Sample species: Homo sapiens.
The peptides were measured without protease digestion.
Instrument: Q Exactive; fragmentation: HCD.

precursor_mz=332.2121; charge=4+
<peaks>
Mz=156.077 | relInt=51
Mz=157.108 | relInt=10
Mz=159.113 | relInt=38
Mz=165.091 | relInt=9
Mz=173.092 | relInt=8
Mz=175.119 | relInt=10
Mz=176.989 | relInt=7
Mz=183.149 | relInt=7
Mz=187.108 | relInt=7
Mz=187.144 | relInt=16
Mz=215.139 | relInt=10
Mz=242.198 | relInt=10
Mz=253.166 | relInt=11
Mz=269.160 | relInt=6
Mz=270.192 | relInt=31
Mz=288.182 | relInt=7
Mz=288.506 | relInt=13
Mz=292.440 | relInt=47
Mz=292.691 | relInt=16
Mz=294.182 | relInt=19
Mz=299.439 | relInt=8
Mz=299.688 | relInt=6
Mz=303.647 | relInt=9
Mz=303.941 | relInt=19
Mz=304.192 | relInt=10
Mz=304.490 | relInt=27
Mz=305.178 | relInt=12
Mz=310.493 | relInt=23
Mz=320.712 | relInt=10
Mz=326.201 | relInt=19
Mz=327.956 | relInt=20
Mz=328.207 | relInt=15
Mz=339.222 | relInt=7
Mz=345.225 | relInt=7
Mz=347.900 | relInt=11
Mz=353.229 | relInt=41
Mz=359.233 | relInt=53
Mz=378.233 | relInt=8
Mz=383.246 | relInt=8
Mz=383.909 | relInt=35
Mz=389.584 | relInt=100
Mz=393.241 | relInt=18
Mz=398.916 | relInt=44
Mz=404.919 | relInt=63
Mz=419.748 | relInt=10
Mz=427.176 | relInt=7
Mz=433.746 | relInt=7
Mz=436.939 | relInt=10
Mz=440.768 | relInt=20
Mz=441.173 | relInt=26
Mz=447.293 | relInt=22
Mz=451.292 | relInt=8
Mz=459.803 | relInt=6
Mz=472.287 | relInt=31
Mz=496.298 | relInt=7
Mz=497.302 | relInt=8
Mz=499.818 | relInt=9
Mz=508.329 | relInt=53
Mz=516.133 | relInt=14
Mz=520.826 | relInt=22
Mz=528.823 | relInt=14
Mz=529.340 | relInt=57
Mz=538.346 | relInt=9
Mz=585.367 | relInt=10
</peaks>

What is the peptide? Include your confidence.
RLYKRALRHL
Confidence: 0.99
Could also be: -

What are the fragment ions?
* 242.198 = a(2)
* 253.166 = b(2)-NH3
* 269.160 = y(2)
* 270.192 = b(2)
* 327.956 = parent-NH3^4+
* 328.207 = parent-NH3^4+ iso1
* 353.229 = b(8)^3+
* 359.233 = b(5)^2+
* 383.246 = y(6)^2+
* 398.916 = b(9)^3+
* 447.293 = y(7)^2+
* 451.292 = b(7)^2+
* 520.826 = b(8)-NH3^2+
* 528.823 = y(8)^2+
* 529.340 = b(8)^2+
* 538.346 = y(4)
* 585.367 = y(9)^2+